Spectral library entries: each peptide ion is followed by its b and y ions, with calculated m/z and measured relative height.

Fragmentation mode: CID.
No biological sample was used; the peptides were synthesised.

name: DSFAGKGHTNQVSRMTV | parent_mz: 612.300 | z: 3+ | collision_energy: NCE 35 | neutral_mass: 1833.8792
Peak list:
{203.066, 3} = b2+, {219.134, 3} = y2+
{297.157, 1} = y5++, {332.158, 25} = b7++
{346.692, 1} = y6++, {350.135, 13} = b3+
{350.174, 13} = y3+, {400.688, 4} = b8++
{410.721, 1} = y7++, {421.172, 9} = b4+
{451.212, 11} = b9++, {467.742, 1} = y8++
{478.193, 3} = b5+, {506.276, 8} = y4+
{508.233, 13} = b10++, {518.266, 7} = y9++
{572.263, 18} = b11++, {593.308, 41} = y5+
{606.288, 28} = b6+, {615.306, 1} = y11++
{621.797, 2} = b12++, {663.310, 2} = b7+
{665.313, 2} = b13++, {679.354, 10} = y12++
{692.376, 30} = y6+, {707.865, 91} = y13++
{743.363, 100} = b14++, {743.383, 100} = y14++
{800.369, 15} = b8+, {808.884, 15} = b15++
{816.917, 45} = y15++, {820.435, 19} = y7+
{859.407, 10} = b16++, {860.433, 3} = y16++
{901.416, 2} = b9+, {934.477, 9} = y8+
{1015.459, 1} = b10+, {1035.525, 5} = y9+
{1143.518, 1} = b11+, {1172.584, 1} = y10+
{1229.606, 1} = y11+

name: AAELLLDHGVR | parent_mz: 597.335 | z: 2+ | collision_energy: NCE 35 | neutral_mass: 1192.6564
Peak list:
{175.119, 2} = y1+, {272.124, 19} = b3+
{274.187, 4} = y2+, {292.151, 1} = y5++
{331.209, 18} = y3+, {348.693, 4} = y6++
{385.208, 28} = b4+, {405.235, 8} = y7++
{432.235, 1} = b8++, {461.777, 25} = y8++
{468.268, 57} = y4+, {498.292, 24} = b5+
{510.280, 2} = b10++, {526.298, 27} = y9++
{561.817, 13} = y10++, {583.295, 59} = y5+
{611.376, 8} = b6+, {696.379, 100} = y6+
{726.403, 8} = b7+, {809.463, 69} = y7+
{863.462, 16} = b8+, {920.484, 5} = b9+
{922.547, 14} = y8+, {1019.552, 13} = b10+
{1051.589, 6} = y9+

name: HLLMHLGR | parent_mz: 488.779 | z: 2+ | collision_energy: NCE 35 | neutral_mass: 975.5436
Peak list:
{175.119, 1} = y1+, {232.140, 2} = y2+
{241.645, 1} = y4++, {251.150, 46} = b2+
{307.166, 1} = y5++, {316.671, 1} = b5++
{345.224, 3} = y3+, {364.234, 9} = b3+
{373.213, 1} = b6++, {401.723, 1} = b7++
{420.250, 16} = y7++, {482.283, 13} = y4+
{495.275, 1} = b4+, {613.324, 27} = y5+
{632.334, 3} = b5+, {726.408, 100} = y6+
{745.418, 3} = b6+, {802.439, 2} = b7+
{839.492, 15} = y7+

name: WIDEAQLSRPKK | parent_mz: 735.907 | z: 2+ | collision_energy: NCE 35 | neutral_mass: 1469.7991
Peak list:
{275.208, 2} = y2+, {300.171, 14} = b2+
{364.742, 2} = y6++, {372.261, 27} = y3+
{415.198, 22} = b3+, {464.290, 5} = y8++
{528.362, 53} = y4+, {528.812, 53} = y9++
{544.240, 20} = b4+, {550.280, 2} = b9++
{586.325, 45} = y10++, {598.807, 9} = b10++
{615.277, 80} = b5+, {615.394, 80} = y5+
{642.867, 25} = y11++, {662.854, 15} = b11++
{728.478, 55} = y6+, {743.336, 5} = b6+
{856.420, 62} = b7+, {856.536, 62} = y7+
{927.573, 75} = y8+, {943.452, 4} = b8+
{1056.616, 53} = y9+, {1099.553, 100} = b9+
{1171.643, 79} = y10+, {1196.606, 2} = b10+
{1284.727, 3} = y11+, {1324.701, 33} = b11+

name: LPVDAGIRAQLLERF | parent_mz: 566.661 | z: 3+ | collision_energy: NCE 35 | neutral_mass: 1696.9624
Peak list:
{166.086, 1} = y1+, {211.144, 7} = b2+
{226.119, 1} = y3++, {282.661, 1} = y4++
{310.213, 4} = b3+, {322.187, 3} = y2+
{339.203, 1} = y5++, {403.232, 1} = y6++
{411.745, 2} = b8++, {425.239, 7} = b4+
{447.264, 1} = b9++, {451.230, 2} = y3+
{496.277, 6} = b5+, {516.801, 6} = y8++
{553.298, 1} = b6+, {564.314, 1} = y4+
{567.835, 1} = b11++, {573.343, 7} = y9++
{601.854, 32} = y10++, {624.377, 1} = b12++
{637.372, 44} = y11++, {666.382, 1} = b7+
{677.398, 3} = y5+, {688.898, 1} = b13++
{694.886, 100} = y12++, {744.420, 90} = y13++
{766.949, 2} = b14++, {792.946, 42} = y14++
{805.457, 1} = y6+, {822.483, 1} = b8+
{876.494, 1} = y7+, {893.520, 1} = b9+
{1021.579, 1} = b10+, {1032.595, 1} = y8+
{1134.663, 1} = b11+, {1247.747, 1} = b12+
{1273.738, 1} = y11+, {1376.790, 1} = b13+

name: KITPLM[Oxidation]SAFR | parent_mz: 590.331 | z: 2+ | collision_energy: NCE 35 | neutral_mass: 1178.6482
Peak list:
{175.119, 1} = y1+, {242.186, 9} = b2+
{277.189, 1} = b5++, {314.150, 1} = y5++
{322.187, 1} = y2+, {343.234, 15} = b3+
{350.707, 1} = b6++, {370.692, 1} = y6++
{393.224, 1} = y3+, {394.223, 1} = b7++
{419.218, 20} = y7++, {440.287, 1} = b4+
{469.742, 25} = y8++, {480.257, 5} = y4+
{503.276, 1} = b9++, {526.284, 3} = y9++
{553.371, 1} = b5+, {627.292, 5} = y5+
{700.406, 1} = b6+, {740.376, 3} = y6+
{787.438, 1} = b7+, {837.429, 100} = y7+
{858.475, 1} = b8+, {938.476, 99} = y8+
{1005.544, 3} = b9+, {1051.560, 42} = y9+

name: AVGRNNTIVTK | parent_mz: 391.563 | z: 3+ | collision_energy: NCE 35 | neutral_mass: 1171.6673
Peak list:
{147.113, 1} = y1+, {171.113, 7} = b2+
{174.118, 1} = y3++, {192.621, 1} = b4++
{228.134, 1} = b3+, {230.660, 1} = y4++
{248.160, 1} = y2+, {249.643, 1} = b5++
{281.184, 1} = y5++, {306.664, 1} = b6++
{338.205, 1} = y6++, {347.229, 6} = y3+
{357.188, 4} = b7++, {384.235, 1} = b4+
{413.730, 3} = b8++, {460.313, 6} = y4+
{463.264, 1} = b9++, {473.277, 1} = y8++
{498.278, 1} = b5+, {501.788, 100} = y9++
{513.788, 1} = b10++, {551.322, 4} = y10++
{561.361, 1} = y5+, {612.321, 1} = b6+
{675.404, 1} = y6+, {713.369, 1} = b7+
{789.446, 1} = y7+, {826.453, 1} = b8+